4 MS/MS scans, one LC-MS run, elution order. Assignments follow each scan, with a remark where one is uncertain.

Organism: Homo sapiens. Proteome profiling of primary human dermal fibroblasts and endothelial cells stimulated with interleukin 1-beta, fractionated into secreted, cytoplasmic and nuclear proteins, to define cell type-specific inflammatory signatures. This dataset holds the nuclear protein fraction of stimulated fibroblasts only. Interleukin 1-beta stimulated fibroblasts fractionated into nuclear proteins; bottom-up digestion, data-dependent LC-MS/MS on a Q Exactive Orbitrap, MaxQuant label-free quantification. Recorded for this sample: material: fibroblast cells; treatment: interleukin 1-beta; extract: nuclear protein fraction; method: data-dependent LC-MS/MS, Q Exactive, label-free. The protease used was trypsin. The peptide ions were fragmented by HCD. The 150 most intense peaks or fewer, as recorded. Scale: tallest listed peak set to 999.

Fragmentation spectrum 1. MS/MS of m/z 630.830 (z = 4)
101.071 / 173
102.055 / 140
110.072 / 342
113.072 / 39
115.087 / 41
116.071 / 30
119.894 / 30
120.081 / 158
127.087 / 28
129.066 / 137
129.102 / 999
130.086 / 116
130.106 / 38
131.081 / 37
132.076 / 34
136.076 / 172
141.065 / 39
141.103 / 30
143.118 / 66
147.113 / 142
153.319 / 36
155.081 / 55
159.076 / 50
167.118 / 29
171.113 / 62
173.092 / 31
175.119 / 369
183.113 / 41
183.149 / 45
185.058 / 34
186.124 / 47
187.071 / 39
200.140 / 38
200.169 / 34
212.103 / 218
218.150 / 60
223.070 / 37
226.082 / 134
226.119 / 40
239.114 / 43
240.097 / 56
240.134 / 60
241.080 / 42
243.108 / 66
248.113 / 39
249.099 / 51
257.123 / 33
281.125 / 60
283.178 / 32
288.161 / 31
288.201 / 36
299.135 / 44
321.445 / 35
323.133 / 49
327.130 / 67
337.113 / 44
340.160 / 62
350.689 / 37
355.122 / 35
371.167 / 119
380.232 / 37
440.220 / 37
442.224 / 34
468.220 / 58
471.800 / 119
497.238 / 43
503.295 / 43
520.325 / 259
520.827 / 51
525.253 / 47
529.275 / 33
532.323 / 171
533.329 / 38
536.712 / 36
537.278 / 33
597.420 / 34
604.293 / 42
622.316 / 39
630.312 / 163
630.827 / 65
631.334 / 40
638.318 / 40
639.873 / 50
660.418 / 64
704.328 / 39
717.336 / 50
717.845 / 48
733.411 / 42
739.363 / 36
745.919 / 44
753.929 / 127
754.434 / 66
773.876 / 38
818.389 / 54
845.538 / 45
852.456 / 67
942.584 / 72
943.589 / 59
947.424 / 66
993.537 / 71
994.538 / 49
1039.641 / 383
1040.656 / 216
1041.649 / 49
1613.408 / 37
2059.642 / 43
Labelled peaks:
  101.071 imm Q
  102.055 imm E
  120.081 imm F
  143.118 a2
  171.113 b2
  175.119 y1
  283.178 internal PGK
  288.201 y2
  340.160 internal QPN
  371.167 internal NQQ
  468.220 internal QQPN
  471.800 y8^2+
  497.238 b5-NH3
  520.325 y9^2+
  520.827 y9^2+ isotope
  532.323 y4
  533.329 y4 isotope
  630.827 precursor^4+
  639.873 y11-NH3^2+
  660.418 y5
  753.929 y13^2+
  754.434 y13^2+ isotope
  845.538 y7
  942.584 y8
  943.589 y8 isotope
  1039.641 y9
Interpretation: LGTNQEN[+0.9840]QQPNQQPPGKKPFLR
ID confidence: 25%
Runners-up: LGTN[+0.9840]QENQQPNQQPPGKKPFLR [20%]; LGTNQENQ[+0.9840]QPNQQPPGKKPFLR [15%]; LGTNQENQQ[+0.9840]PNQQPPGKKPFLR [15%]
These differ only in where the modification sits.

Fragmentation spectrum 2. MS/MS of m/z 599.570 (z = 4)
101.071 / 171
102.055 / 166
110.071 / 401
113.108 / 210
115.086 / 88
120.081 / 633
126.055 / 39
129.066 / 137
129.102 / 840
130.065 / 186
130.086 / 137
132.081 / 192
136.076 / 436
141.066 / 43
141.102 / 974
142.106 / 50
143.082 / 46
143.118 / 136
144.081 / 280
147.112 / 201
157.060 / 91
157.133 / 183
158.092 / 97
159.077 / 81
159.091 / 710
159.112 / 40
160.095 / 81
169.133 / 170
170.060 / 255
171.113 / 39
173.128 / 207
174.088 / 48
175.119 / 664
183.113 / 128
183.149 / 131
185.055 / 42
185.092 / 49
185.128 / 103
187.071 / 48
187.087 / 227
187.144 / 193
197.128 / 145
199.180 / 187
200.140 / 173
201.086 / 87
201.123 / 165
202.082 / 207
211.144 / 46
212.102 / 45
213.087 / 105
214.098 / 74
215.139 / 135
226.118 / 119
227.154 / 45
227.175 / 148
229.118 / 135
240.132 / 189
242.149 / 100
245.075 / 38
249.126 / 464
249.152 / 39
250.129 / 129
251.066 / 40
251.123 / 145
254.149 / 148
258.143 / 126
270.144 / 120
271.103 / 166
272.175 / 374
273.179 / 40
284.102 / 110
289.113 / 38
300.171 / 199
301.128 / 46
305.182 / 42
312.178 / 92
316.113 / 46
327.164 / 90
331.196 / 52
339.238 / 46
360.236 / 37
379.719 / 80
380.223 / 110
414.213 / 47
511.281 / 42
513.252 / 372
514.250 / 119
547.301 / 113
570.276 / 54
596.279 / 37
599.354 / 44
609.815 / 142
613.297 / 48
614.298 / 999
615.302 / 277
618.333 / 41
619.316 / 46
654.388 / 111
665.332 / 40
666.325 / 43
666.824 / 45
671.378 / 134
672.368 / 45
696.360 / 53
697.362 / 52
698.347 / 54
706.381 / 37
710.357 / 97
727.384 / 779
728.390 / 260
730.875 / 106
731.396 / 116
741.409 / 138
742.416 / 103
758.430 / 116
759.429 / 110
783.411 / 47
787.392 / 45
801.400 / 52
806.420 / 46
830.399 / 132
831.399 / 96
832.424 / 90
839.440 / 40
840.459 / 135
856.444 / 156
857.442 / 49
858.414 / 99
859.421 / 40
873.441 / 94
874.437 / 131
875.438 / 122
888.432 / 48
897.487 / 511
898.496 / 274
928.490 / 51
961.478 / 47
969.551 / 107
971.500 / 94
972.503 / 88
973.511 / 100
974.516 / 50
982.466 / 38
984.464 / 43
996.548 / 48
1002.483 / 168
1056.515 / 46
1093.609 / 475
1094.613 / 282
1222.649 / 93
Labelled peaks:
  101.071 imm Q
  102.055 imm E
  110.071 imm H
  158.092 y1-NH3
  159.091 imm W
  160.095 imm W isotope
  175.119 y1
  254.149 internal PVG
  271.103 internal NSS-H2O
  272.175 a2
  273.179 a2 isotope
  289.113 internal NSS
  300.171 b2
  312.178 y2
  414.213 b3
  513.252 y4
  547.301 y10^2+
  614.298 y5
  615.302 y5 isotope
  710.357 y6-NH3
  727.384 y6
  728.390 y6 isotope
  783.411 y14^2+
  840.459 y7
  897.487 y8
  898.496 y8 isotope
  996.548 y9
  1093.609 y10
  1094.613 y10 isotope
  1222.649 y11
Interpretation: IWNSSLQTNKEPVGILTSNHR isolated at M+1
ID confidence: 90%
Runners-up: none
PTMs: none
Molecular formula: C104H168N32O33
Taxon: Homo sapiens

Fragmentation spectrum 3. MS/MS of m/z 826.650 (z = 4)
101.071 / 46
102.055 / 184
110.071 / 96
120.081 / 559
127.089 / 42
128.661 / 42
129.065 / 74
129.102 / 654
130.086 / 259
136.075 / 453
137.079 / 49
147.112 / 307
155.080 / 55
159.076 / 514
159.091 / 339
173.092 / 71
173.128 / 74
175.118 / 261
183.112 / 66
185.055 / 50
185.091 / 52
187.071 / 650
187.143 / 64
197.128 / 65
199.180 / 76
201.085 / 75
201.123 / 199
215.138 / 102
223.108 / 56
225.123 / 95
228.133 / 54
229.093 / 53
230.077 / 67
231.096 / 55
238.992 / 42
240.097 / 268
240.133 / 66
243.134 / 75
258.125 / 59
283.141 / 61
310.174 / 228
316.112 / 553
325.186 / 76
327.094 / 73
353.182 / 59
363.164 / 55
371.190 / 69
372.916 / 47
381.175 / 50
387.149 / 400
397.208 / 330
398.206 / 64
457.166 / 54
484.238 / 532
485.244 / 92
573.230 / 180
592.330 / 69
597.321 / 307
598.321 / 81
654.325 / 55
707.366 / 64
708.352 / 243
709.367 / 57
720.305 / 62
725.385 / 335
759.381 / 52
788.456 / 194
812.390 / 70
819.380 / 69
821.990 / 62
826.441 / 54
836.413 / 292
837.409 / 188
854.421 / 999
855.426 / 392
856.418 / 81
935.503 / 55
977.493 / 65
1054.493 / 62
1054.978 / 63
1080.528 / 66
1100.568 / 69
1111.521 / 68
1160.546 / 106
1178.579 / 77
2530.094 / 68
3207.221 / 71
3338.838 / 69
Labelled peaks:
  101.071 imm Q
  102.055 imm E
  120.081 imm F
  129.102 y1-H2O
  130.086 y1-NH3
  136.075 imm Y
  137.079 imm Y isotope
  147.112 y1
  159.076 a2
  159.091 imm W
  173.092 internal AE-CO
  173.128 internal IS-CO
  183.112 internal IS-H2O
  187.071 b2
  187.143 internal LT-CO
  197.128 internal LT-H2O
  201.085 internal AE
  201.123 internal IS
  215.138 internal LT
  225.123 internal EL-H2O
  228.133 internal NI
  229.093 internal NN
  230.077 internal DN
  231.096 internal TE
  243.134 internal EL
  258.125 internal AW
  310.174 y2
  316.112 b3
  353.182 internal IEQ-H2O
  371.190 internal IEQ
  387.149 b4
  397.208 y3
  484.238 y4
  485.244 y4 isotope
  573.230 b5
  597.321 y5
  598.321 y5 isotope
  707.366 y6-H2O
  708.352 y6-NH3
  720.305 b6
  725.385 y6
  836.413 y7-H2O
  837.409 y7-H2O isotope
  854.421 y7
  855.426 y7 isotope
  1054.493 b18^2+
  1111.521 b19^2+
  1178.579 y10-NH3
Interpretation: DAEAWFNEKSKELTTEIDNNIEQISSYK isolated at M+1
ID confidence: 90%
Runners-up: none
PTMs: none
Molecular formula: C144H220N36O53
Taxon: Homo sapiens

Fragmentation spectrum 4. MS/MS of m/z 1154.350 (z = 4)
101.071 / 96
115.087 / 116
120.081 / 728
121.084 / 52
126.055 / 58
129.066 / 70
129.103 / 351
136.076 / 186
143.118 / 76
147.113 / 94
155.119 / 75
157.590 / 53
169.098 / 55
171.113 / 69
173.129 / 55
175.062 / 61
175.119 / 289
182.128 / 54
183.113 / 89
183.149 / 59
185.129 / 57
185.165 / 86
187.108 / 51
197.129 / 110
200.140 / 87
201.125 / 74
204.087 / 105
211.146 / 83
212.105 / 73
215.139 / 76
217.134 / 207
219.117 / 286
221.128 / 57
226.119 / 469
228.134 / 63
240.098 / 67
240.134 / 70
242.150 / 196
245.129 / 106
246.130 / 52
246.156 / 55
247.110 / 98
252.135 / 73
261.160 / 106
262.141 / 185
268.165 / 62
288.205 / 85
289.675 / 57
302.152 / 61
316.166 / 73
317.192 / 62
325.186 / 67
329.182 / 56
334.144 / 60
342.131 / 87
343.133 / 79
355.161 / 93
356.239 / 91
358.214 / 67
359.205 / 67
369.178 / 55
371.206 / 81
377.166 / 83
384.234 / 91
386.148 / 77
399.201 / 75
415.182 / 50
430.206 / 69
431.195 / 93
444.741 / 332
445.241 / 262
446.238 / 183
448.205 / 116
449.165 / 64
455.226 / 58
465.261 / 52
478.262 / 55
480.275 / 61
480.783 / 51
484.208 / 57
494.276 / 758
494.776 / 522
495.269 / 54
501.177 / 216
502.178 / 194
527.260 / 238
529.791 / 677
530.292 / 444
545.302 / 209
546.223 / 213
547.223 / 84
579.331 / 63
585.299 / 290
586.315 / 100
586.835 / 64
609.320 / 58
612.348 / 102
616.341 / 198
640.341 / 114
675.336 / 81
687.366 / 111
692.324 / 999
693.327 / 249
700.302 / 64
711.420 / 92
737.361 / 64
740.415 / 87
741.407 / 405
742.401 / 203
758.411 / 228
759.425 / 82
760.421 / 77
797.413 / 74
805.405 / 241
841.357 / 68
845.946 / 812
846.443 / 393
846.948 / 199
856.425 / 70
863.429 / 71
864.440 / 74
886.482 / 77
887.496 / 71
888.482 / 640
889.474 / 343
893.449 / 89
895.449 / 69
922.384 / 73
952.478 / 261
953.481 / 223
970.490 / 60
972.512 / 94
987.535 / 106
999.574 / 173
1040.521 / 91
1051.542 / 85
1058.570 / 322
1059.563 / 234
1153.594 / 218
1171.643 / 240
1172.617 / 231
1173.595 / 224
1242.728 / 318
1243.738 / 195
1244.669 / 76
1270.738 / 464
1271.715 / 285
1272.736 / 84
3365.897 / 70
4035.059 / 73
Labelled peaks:
  101.071 imm Q
  120.081 imm F
  121.084 imm F isotope
  129.103 y1-H2O
  136.076 imm Y
  143.118 internal VA-CO
  147.113 y1
  171.113 internal VA
  173.129 internal VT-CO
  183.113 internal VT-H2O
  183.149 internal IP-CO
  185.129 internal AL
  197.129 internal VP
  200.140 internal NI-CO
  201.125 internal VT
  211.146 internal IP
  217.134 internal PF-CO
  226.119 internal PQ
  228.134 internal NI
  242.150 internal QL
  245.129 internal PF
  252.135 internal PPG
  261.160 internal FL
  262.141 y2
  289.675 b5^2+
  302.152 internal PGF
  316.166 internal PFA
  325.186 internal NIP
  355.161 internal PQE
  356.239 a3
  358.214 internal FLP
  371.206 b6^2+
  377.166 y3
  384.234 b3
  399.201 internal PPGF
  430.206 internal PGFQ
  431.195 internal PFAD
  444.741 b7^2+
  445.241 b7^2+ isotope
  446.238 internal GFQL
  448.205 y4
  449.165 internal FADD
  494.276 b8^2+
  494.776 b8^2+ isotope
  527.260 internal PPGFQ
  529.791 b9^2+
  530.292 b9^2+ isotope
  546.223 internal PFADD
  547.223 internal PFADD isotope
  640.341 internal PPGFQL
  692.324 y6
  693.327 y6 isotope
  741.407 b6
  797.413 y14^2+
  805.405 y7
  845.946 y15^2+
  846.443 y15^2+ isotope
  846.948 y15^2+ 2nd isotope
  888.482 b7
  952.478 y8
  953.481 y8 isotope
  987.535 b8
  1040.521 y27^3+
  1051.542 y9
  1058.570 b9
  1171.643 b10
  1242.728 a11
  1243.738 a11 isotope
  1270.738 b11
Interpretation: RNIPPYFVALVPQEEELDDQKIQ[+0.9840]VTPPGFQLVFLPFADDK
ID confidence: 30%
Runners-up: RNIPPYFVALVPQEEELDDQ[+0.9840]KIQVTPPGFQLVFLPFADDK [25%]; RNIPPYFVALVPQ[+0.9840]EEELDDQKIQVTPPGFQLVFLPFADDK [20%]; RNIPPYFVALVPQEEELDDQKIQVTPPGFQLVFLPFADDK isolated at M+1 [15%]
Taxon: Homo sapiens